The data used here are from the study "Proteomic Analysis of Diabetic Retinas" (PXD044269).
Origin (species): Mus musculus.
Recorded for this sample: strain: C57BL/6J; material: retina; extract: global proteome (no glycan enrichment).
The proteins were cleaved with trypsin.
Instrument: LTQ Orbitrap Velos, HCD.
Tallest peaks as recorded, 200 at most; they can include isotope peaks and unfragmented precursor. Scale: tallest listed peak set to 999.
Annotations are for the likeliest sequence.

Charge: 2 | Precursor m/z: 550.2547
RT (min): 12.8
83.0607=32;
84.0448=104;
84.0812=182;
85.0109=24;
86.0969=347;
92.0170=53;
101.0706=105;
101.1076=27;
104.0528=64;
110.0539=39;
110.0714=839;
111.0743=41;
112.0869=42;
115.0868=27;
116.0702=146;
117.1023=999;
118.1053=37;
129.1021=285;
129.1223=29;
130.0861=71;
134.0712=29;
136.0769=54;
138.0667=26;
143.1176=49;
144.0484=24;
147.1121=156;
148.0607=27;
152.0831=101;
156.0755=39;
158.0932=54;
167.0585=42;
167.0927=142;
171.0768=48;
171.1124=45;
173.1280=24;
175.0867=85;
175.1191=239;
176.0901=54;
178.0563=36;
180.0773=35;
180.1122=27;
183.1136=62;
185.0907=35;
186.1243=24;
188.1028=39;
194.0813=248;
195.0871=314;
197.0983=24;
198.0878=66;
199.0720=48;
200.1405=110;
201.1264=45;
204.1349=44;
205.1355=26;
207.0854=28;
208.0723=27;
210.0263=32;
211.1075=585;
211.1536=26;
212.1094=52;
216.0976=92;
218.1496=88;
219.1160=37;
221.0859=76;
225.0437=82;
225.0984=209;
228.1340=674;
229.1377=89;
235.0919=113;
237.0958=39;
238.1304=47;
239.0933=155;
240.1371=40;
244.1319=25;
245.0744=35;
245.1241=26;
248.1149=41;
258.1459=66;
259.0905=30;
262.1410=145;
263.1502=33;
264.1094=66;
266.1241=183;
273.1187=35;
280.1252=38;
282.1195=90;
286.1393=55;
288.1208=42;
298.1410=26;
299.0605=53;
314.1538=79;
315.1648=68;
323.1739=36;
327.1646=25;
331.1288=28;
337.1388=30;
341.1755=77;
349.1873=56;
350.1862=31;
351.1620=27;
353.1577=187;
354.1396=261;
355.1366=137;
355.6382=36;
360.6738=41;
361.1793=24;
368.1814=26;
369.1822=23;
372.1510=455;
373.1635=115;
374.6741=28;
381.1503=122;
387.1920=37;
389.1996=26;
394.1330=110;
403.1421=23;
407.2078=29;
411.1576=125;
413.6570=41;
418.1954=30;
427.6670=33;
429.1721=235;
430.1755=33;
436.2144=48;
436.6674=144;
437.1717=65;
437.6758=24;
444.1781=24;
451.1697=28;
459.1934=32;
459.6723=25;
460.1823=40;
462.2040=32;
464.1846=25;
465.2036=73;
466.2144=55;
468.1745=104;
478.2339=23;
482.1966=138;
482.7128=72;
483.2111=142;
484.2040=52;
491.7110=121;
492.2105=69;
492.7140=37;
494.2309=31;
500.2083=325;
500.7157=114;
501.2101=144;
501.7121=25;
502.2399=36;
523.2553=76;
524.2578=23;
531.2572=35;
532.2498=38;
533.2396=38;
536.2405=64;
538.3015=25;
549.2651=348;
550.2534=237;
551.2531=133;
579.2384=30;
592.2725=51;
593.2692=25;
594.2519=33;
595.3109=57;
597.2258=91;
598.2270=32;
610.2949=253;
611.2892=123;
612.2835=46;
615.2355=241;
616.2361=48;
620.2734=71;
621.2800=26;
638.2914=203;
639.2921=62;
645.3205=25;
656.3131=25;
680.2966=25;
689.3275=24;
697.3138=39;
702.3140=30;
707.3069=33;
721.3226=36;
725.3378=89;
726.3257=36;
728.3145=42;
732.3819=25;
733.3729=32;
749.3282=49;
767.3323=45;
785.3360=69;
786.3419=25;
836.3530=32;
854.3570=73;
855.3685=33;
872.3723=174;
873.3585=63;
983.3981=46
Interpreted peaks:
110.0714  H immonium
228.1340  b2
211.1075  b2-NH3
372.1510  y3
86.0969  L/I immonium
500.2083  y5
354.1396  y3-H2O
615.2355  y6
550.2534  precursor 2+
429.1721  y4
353.1577  internal AGHS
266.1241  internal AGH
872.3723  y9
501.2101  y5 isotope
482.1966  y5-H2O
411.1576  y4-H2O
381.1503  internal DAGH
491.7110  y10-H2O 2+
235.0919  y2
200.1405  a2
101.0706  Q immonium
84.0448  E-H2O immonium
597.2258  y6-H2O
282.1195  internal GHS
229.1377  b2 isotope
854.3570  y9-H2O
492.2105  y10-H2O 2+ isotope
785.3360  y8
315.1648  b3
264.1094  internal GHS-H2O
258.1459  internal SGL
286.1393  internal GLD
212.1094  b2-NH3 isotope
616.2361  y6 isotope
983.3981  y10-NH3
767.3323  y8-H2O
728.3145  y7
111.0743  H immonium isotope
492.7140  y10-H2O 2+ 2nd isotope
273.1187  internal QSG
430.1755  y4 isotope
598.2270  y6-H2O isotope
148.0607  y1
298.1410  b3-NH3
786.3419  y8 isotope
ID: VQSGLDAGHSE (firm)
PTMs: none; Theoretical neutral mass: 1098.4942 Da; Error: +0.6 ppm; Share of listed intensity explained: 40%; Protein: Alpha-crystallin A chain (Cryaa, P24622); Protein's organism: Mus musculus; Termini: one end was not made by the enzyme